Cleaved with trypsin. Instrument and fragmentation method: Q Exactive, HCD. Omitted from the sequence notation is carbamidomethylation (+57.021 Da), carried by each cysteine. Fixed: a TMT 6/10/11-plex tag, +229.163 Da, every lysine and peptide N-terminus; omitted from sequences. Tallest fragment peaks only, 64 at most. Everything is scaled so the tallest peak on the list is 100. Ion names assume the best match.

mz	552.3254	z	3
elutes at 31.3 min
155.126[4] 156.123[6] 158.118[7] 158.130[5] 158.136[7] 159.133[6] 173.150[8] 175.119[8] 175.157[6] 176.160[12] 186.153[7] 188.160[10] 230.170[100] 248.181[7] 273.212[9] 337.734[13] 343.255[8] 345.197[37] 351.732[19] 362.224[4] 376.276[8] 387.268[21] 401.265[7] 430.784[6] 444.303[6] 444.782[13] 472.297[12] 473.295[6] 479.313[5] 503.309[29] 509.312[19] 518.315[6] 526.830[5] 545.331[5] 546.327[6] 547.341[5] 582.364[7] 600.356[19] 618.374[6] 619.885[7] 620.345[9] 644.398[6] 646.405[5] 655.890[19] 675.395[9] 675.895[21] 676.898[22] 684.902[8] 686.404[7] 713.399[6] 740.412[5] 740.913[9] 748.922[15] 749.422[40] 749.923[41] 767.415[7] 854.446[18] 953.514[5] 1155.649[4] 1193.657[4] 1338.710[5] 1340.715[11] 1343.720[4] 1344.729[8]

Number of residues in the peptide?
Its length is 8 residues.

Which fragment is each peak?
* 230.170 = cleaved tag
* 345.197 = b(1)
* 351.732 = b(2)++
* 401.265 = b(3)++
* 444.782 = b(4)++
* 509.312 = b(5)-H2O++
* 518.315 = b(5)++
* 546.327 = parent-H2O+++
* 620.345 = y(3)
* 655.890 = y(7)++
* 767.415 = y(4)
* 854.446 = y(5)
* 953.514 = y(6)

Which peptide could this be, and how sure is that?
#1 DKVSFKDE (prob. 99%)